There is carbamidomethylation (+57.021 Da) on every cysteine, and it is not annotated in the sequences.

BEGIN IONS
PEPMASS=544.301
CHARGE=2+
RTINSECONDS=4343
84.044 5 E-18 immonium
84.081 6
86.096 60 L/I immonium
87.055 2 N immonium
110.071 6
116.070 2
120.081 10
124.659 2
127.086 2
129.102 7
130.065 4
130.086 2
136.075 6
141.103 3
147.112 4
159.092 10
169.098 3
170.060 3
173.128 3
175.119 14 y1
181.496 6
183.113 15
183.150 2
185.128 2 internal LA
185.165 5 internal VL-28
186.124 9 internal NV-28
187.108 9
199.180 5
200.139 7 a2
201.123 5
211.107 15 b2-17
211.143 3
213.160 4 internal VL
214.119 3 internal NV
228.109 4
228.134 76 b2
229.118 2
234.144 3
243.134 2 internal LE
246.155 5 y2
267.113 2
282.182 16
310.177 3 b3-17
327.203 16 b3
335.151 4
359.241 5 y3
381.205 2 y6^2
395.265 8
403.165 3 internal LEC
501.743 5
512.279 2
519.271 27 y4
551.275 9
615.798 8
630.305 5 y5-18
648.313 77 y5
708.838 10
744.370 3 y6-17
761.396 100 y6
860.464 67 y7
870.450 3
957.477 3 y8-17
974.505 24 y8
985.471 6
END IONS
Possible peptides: {"LNVLECLAR": 0.99}
Molecular formula: C46H82N14O14S | Monoisotopic mass: 1086.5856 Da | Intensity explained: 73% | Bond coverage: 8 of 8 | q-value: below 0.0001 | Protein match: Trichohyalin (TGME49_225200, S8EXC3) | Residues the ladder does not order: none

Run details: The biological material was derived from Toxoplasma gondii ME49. The sample: strain: ME49; extract: in-gel tryptic digest. The sample was digested using trypsin. Note that the instrument was Orbitrap Eclipse.